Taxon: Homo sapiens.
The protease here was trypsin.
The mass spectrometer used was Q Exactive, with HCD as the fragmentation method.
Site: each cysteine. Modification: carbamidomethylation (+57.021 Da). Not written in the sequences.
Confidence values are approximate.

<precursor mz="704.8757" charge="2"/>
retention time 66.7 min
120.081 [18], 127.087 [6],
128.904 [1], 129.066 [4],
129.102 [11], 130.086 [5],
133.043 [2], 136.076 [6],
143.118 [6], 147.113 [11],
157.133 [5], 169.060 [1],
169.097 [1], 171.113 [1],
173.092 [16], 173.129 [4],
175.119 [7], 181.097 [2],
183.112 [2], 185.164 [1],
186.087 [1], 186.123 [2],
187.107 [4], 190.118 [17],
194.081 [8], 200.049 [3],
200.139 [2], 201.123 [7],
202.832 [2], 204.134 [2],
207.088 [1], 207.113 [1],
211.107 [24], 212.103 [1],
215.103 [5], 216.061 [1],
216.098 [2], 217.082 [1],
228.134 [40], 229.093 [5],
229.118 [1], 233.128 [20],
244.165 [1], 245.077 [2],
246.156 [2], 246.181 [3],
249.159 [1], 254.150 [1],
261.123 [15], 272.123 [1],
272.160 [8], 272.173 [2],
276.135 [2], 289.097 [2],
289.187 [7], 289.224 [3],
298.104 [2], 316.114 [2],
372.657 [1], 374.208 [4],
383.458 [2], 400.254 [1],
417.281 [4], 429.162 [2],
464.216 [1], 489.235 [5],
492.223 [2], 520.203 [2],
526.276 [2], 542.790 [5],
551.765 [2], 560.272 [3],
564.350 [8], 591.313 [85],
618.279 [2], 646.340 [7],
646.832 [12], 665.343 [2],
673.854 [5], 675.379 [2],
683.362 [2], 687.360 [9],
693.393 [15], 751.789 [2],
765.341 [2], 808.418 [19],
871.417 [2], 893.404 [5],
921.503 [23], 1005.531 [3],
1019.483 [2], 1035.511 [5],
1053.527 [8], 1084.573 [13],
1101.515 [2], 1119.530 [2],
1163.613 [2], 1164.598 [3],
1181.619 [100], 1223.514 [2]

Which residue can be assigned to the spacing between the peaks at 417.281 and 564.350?
Between the peaks lies a gap of 147.069, matching phenylalanine (F), for which the residue mass is 147.068.

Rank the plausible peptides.
  VQPYLDEFQK[Methyl]K 0.90

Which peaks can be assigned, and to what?
1181.619: y9 | 591.313: y9^2 | 228.134: b2 | 211.107: b2-NH3 | 921.503: y7 | 233.128: PY-CO internal | 808.418: y6 | 120.081: Imm-F | 261.123: PY internal | 693.393: y5 | 1084.573: y8 | 646.832: y10-NH3^2 | 129.102: y1-H2O | 147.113: y1 | 564.350: y4 | 201.123: LD-CO internal | 646.340: y10-H2O^2 | 136.076: Imm-Y | 130.086: y1-NH3 | 542.790: y8^2 | 489.235: PYLD internal | 374.208: PYL internal | 417.281: y3 | 289.224: y2 | 1164.598: y9-NH3 | 200.139: a2 | 245.077: DE internal | 1163.613: y9-H2O | 276.135: FQ internal | 675.379: y5-H2O | 765.341: PYLDEF internal | 520.203: DEFQ internal | 618.279: PYLDE internal | 229.118: LD internal | 400.254: y3-NH3 | 217.082: DE-CO internal

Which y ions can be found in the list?
y1, y2, y3, y4, y5, y6, y7, y8 and y9.